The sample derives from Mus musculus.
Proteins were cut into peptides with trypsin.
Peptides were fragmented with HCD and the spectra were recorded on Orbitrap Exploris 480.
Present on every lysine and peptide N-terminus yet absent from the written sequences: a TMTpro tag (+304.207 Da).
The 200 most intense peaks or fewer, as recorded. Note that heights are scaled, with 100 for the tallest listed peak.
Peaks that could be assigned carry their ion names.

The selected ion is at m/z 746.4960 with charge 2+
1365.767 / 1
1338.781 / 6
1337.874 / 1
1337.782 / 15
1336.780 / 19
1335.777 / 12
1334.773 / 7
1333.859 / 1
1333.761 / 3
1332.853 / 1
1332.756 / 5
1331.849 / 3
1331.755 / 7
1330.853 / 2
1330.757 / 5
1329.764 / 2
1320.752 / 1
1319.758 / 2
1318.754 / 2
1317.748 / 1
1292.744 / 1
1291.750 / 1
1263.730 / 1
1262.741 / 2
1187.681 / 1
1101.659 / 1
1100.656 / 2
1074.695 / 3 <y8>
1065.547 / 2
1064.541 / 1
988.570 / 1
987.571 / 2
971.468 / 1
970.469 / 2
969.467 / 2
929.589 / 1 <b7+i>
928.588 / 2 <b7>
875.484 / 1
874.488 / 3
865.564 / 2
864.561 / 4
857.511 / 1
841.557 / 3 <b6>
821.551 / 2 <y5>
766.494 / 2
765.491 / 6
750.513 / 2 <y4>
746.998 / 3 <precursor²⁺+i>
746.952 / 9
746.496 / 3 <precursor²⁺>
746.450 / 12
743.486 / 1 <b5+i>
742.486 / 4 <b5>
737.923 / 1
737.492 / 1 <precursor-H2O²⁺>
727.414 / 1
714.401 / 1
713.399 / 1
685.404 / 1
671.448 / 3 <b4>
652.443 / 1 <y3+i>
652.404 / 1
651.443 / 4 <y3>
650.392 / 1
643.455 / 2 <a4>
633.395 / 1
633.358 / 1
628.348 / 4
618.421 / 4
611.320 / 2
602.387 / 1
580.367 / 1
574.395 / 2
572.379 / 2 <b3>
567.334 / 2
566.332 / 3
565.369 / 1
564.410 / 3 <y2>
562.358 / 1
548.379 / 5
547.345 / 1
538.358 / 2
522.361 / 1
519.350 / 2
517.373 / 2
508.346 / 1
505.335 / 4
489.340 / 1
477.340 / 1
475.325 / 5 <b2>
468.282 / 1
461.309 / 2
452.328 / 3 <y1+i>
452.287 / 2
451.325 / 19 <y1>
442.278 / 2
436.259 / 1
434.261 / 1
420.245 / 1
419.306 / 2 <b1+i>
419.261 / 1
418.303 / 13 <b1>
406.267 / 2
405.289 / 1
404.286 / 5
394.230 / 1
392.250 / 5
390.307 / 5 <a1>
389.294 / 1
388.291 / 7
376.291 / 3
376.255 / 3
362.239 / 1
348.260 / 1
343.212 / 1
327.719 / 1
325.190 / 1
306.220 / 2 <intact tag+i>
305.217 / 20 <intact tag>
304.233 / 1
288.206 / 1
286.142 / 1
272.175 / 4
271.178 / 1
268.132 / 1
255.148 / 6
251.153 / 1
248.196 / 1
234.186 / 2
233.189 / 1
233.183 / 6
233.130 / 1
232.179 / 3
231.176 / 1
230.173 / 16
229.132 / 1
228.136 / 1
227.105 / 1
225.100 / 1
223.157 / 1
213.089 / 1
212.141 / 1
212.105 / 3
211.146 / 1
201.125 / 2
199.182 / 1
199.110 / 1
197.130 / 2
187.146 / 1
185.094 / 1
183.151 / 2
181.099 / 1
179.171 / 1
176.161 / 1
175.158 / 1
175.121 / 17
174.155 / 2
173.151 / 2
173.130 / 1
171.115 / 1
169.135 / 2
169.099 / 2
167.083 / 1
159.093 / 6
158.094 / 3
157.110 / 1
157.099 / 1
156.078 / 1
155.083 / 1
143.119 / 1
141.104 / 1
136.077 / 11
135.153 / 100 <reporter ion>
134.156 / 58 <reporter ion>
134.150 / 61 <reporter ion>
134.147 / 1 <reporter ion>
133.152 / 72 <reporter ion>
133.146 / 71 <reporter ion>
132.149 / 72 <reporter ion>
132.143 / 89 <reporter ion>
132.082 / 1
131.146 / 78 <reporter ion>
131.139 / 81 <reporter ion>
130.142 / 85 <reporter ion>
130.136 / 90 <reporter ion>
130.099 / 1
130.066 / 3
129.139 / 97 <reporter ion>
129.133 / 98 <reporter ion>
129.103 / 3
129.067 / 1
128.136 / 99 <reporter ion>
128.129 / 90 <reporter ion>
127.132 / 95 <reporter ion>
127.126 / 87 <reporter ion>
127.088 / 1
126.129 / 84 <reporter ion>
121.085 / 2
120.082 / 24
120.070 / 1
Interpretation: LGPVAVSIK (99%)
Chemical formula: C57[13C]14H124N12[15N]4O17 | Error: +6.2 ppm | Intensity explained: 79% | Cleavages seen: 8 of 8 | Source protein: Signal-induced proliferation-associated 1-like protein 3 (Sipa1l3, G3X9J0) | Stretches of unproven order: none